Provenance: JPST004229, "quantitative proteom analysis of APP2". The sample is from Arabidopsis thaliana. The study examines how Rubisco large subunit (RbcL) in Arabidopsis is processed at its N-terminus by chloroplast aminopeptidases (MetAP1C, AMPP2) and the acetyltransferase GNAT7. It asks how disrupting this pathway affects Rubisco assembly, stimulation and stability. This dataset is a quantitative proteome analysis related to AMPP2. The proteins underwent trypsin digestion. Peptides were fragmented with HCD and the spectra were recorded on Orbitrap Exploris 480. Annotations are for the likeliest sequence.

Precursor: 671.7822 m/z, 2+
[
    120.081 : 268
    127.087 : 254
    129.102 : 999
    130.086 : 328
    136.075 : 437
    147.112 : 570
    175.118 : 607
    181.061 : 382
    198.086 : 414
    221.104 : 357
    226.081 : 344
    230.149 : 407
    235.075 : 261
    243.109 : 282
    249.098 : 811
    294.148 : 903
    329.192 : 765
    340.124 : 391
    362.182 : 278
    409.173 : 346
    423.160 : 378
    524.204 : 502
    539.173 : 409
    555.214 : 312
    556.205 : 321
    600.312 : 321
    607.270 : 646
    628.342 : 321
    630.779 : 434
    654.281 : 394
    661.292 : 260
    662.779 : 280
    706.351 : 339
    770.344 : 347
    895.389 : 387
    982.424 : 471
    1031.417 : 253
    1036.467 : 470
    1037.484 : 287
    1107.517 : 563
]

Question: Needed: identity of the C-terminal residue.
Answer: Residue: lysine (K).

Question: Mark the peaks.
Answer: y1 +K (147.112), y2 +M[Oxidation] (294.148), y3 +D (409.173), y4 +D (524.204), y6 +VF (770.344), b2 +QN (243.109), y1-H2O (129.102), y1-NH3 (130.086), y2-CH4SO (230.149), y5-CH4SO (607.270), b2-NH3 (226.081), b3-NH3 (340.124), b5-H2O (555.214), b5-NH3 (556.205), b6-H2O (654.281), b9-H2O (1031.417), p-H2O++ (662.779), immonium F (120.081)

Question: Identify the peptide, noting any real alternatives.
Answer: {"QNNTDVFDDM[Oxidation]K": 0.99}